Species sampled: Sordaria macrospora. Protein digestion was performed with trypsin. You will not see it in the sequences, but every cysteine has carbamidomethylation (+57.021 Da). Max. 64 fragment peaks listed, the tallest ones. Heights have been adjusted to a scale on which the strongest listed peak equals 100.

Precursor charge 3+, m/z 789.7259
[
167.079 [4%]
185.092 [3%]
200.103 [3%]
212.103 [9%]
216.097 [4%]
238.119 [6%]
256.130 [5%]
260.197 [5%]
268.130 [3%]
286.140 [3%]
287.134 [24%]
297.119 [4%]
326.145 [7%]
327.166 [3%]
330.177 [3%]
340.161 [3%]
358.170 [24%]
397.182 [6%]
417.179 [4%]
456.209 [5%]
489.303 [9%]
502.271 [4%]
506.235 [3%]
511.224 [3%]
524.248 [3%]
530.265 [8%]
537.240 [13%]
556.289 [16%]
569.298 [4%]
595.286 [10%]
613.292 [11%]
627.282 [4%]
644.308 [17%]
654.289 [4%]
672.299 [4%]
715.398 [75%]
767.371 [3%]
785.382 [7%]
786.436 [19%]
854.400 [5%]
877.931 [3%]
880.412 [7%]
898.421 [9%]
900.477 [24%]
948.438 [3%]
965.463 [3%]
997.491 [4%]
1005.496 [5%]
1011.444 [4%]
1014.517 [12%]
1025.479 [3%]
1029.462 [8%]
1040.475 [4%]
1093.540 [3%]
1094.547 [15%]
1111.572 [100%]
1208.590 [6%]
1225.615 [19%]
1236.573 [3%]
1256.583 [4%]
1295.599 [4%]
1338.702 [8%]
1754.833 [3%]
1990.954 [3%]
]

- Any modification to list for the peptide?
  None.

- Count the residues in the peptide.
  The peptide is 23 residues long.

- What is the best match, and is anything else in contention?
  ASQAPSAPSTMLNPNNAPETQLK [confident]

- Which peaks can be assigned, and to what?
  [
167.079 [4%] [unassigned]
185.092 [3%] [internal PS]
200.103 [3%] [internal QA]
212.103 [9%] [internal NP]
216.097 [4%] [internal SQ]
238.119 [6%] [internal APS-18]
256.130 [5%] [internal APS]
260.197 [5%] [y2]
268.130 [3%] [internal PST-18]
286.140 [3%] [internal PST]
287.134 [24%] [b3]
297.119 [4%] [unassigned]
326.145 [7%] [internal NPN]
327.166 [3%] [internal APSA]
330.177 [3%] [a4]
340.161 [3%] [b4-18]
358.170 [24%] [b4]
397.182 [6%] [internal PNNA]
417.179 [4%] [internal PSTM]
456.209 [5%] [internal PETQ]
489.303 [9%] [y4]
502.271 [4%] [unassigned]
506.235 [3%] [unassigned]
511.224 [3%] [unassigned]
524.248 [3%] [b6-18]
530.265 [8%] [internal PSTML]
537.240 [13%] [unassigned]
556.289 [16%] [y10(2+)]
569.298 [4%] [unassigned]
595.286 [10%] [b7-18]
613.292 [11%] [b7]
627.282 [4%] [unassigned]
644.308 [17%] [internal PSTMLN]
654.289 [4%] [unassigned]
672.299 [4%] [unassigned]
715.398 [75%] [y6]
767.371 [3%] [unassigned]
785.382 [7%] [unassigned]
786.436 [19%] [y7]
854.400 [5%] [unassigned]
877.931 [3%] [y16(2+)]
880.412 [7%] [b10-18]
898.421 [9%] [b10]
900.477 [24%] [y8]
948.438 [3%] [unassigned]
965.463 [3%] [unassigned]
997.491 [4%] [y9-17]
1005.496 [5%] [y19(2+)]
1011.444 [4%] [b11-18]
1014.517 [12%] [y9]
1025.479 [3%] [unassigned]
1029.462 [8%] [b11]
1040.475 [4%] [unassigned]
1093.540 [3%] [unassigned]
1094.547 [15%] [y10-17]
1111.572 [100%] [y10]
1208.590 [6%] [y11-17]
1225.615 [19%] [y11]
1236.573 [3%] [unassigned]
1256.583 [4%] [b13]
1295.599 [4%] [unassigned]
1338.702 [8%] [y12]
1754.833 [3%] [unassigned]
1990.954 [3%] [unassigned]
]

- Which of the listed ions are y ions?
  y2, y4, y6, y7, y8, y9, y10, y11, y12, y16 and y19.

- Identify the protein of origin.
  Rho-GAP domain-containing protein (SMACR_02232, A0A8S8ZRN7), residues 748 to 770.